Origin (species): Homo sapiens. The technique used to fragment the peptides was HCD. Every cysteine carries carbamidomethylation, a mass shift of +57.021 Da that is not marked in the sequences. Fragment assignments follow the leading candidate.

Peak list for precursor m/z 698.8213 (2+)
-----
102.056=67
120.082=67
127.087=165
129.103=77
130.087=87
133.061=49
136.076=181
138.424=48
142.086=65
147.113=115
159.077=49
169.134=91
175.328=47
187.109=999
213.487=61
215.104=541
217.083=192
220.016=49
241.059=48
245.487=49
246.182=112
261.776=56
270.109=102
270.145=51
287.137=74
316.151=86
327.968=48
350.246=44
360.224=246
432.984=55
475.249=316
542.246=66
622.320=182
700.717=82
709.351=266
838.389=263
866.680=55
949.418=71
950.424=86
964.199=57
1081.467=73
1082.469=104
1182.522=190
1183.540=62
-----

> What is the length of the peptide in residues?
12 residues long.

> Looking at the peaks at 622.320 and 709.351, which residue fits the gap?
Gap 87.031: serine (S), residue mass 87.032.

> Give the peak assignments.
y1 at 147.113 | y2 at 246.182 | y3 at 360.224 | y4 at 475.249 | y5 at 622.320 | y6 at 709.351 | y7 at 838.389 | y9 at 1081.467 | y10 at 1182.522 | b2 at 215.104 | b3 at 316.151 | y1-H2O at 129.103 | y1-NH3 at 130.087 | y8-NH3 at 949.418 | a2 at 187.109 | TD internal at 217.083 | imm(E) at 102.056 | imm(F) at 120.082

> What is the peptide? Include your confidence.
DVTDQESFN[+0.9840]NVK (probable, 95%)